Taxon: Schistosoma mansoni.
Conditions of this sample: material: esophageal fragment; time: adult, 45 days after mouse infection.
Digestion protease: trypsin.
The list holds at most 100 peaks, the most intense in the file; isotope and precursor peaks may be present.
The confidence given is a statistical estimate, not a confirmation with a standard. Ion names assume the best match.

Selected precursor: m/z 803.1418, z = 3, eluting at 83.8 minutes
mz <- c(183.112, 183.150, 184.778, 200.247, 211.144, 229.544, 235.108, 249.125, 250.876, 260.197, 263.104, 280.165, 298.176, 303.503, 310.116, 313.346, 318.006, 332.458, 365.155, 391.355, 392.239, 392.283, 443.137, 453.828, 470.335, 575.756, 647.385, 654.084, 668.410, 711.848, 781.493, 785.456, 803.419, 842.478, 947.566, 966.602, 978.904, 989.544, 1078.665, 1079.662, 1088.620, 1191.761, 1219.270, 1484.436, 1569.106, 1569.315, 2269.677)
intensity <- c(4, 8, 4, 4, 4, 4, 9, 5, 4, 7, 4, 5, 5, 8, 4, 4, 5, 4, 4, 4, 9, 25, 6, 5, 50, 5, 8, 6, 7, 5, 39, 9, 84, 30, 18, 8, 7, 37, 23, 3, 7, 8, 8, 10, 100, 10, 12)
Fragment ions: 260.197 (y2); 470.335 (y4); 785.456 (y6); 842.478 (y7); 989.544 (y8); 1088.620 (y9); 668.410 (b6); 781.493 (b7); 1078.665 (b10); 947.566 (b9-18); 183.150 (int(LP-28)); 211.144 (int(LP)); 280.165 (int(LPS-18)); 298.176 (int(LPS)); 1079.662 (b10 13C)
Interpretation: KQAQIVLPSLIQVFGWEPILK (prob. 99%)
Molecular formula: C116H187N27O28 | Theoretical neutral mass: 2406.4039 Da | Mass error: -0.1 ppm | Bond coverage: 9 of 20 | From protein: Putative microtubule associated protein xmap215 (A0A3Q0KG40) | Position in protein: 1056-1076 | Taxon: Schistosoma mansoni | Observed mass: 2406.404 Da | Residues whose order the peaks leave open: K1-V6, P8-L10, I11-Q12, W16-E17, P18-I19, L20-K21